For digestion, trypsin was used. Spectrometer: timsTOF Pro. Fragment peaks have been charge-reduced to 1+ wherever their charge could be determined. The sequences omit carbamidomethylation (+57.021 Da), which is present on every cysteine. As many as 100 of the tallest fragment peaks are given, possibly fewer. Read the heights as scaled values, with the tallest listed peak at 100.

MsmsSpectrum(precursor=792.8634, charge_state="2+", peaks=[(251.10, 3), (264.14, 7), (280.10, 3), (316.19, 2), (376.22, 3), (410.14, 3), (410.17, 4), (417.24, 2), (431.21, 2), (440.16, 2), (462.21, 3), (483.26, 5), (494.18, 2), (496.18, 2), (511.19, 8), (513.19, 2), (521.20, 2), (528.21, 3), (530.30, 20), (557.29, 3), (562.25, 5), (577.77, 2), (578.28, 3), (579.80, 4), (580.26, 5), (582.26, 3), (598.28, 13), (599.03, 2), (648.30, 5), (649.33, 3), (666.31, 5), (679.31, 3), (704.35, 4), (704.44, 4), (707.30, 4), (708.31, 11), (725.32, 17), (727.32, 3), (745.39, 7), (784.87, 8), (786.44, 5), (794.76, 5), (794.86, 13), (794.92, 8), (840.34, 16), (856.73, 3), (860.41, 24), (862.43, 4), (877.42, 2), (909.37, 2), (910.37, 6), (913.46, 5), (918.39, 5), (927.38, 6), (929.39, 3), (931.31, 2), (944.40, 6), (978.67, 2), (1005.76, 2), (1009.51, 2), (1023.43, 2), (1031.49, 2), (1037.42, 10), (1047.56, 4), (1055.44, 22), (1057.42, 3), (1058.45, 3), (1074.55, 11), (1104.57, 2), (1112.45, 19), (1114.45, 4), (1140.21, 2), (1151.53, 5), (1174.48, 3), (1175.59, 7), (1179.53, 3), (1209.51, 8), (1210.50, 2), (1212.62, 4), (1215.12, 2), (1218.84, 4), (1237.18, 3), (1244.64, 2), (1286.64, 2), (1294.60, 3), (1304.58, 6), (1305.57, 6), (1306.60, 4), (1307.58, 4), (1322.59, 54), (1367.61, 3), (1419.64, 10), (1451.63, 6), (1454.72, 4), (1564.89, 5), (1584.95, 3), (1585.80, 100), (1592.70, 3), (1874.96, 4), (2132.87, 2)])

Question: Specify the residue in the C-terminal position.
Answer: It is phenylalanine (F).

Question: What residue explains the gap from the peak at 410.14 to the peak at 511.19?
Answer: A gap of 101.05 fits threonine (T), residue mass 101.05.

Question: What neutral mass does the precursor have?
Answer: By the relation M = (m/z − 1.00728) × 2, M is 1583.712 Da.

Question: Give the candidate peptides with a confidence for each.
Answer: DYMTK(hib)DSQGPLPF (highly likely)

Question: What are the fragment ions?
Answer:
376.22  y3
530.30  y5
745.39  y7
860.41  y8
1074.55  y9
1175.59  y10
410.14  b3
511.19  b4
725.32  b5
840.34  b6
927.38  b7
1055.44  b8
528.21  b8++
1112.45  b9
1209.51  b10
1322.59  b11
1419.64  b12
707.30  b5-H2O
909.37  b7-H2O
1037.42  b8-H2O
1304.58  b11-H2O
1305.57  b11-NH3
251.10  a2
1294.60  a11
431.21  int TK(hib)D
562.25  int MTK(hib)D

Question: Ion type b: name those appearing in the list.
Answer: b3, b4, b5, b6, b7, b8, b9, b10, b11 and b12.

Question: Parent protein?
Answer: Mitochondrial dicarboxylate carrier (Slc25a10, Q9QZD8), residues 86 to 98.

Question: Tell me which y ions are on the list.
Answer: y3, y5, y7, y8, y9 and y10.

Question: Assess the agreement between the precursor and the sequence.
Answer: theoretical_mz=792.8662; error=-3.5 ppm.